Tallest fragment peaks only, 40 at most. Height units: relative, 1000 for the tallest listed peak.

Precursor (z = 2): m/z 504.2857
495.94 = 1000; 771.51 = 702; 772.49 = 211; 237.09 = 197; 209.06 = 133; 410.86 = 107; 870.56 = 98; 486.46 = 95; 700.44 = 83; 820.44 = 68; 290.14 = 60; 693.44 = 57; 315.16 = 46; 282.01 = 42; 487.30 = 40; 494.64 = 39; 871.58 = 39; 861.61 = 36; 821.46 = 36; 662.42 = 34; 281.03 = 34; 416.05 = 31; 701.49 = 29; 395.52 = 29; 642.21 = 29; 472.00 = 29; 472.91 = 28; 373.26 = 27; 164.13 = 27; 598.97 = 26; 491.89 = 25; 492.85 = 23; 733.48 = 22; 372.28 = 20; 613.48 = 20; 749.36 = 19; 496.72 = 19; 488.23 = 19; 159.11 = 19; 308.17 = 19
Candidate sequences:
- HVASIANPAK 99%
Elemental formula: C44H74N14O13; Error: +0.9 ppm; Precursor neutral mass: 1006.557 Da; Residues whose order the peaks leave open: I5-N7, P8-A9
Interpreted peaks: 209.06: a2; 237.09: b2; 290.14: b3-18; 308.17: b3; 315.16: y3; 613.48: y6; 693.44: b7; 700.44: y7; 701.49: y7 iso1; 771.51: y8; 861.61: b9; 870.56: y9; 871.58: y9 iso1

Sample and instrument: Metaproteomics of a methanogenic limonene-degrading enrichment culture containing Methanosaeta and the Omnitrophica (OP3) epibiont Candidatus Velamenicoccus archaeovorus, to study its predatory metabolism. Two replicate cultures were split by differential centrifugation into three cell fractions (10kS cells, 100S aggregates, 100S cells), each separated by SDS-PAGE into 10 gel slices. Recorded for this sample: run type: fraction series; organism: Methanosaeta and Candidatus Velamenicoccus archaeovorus (enrichment culture); material: cells; medium: methanogenic medium with limonene as carbon source; fraction: gel slice 10. Enzymatic digestion was performed using trypsin. Setup: LTQ Orbitrap Velos, CID. Fragment tolerance: 0.5 m/z.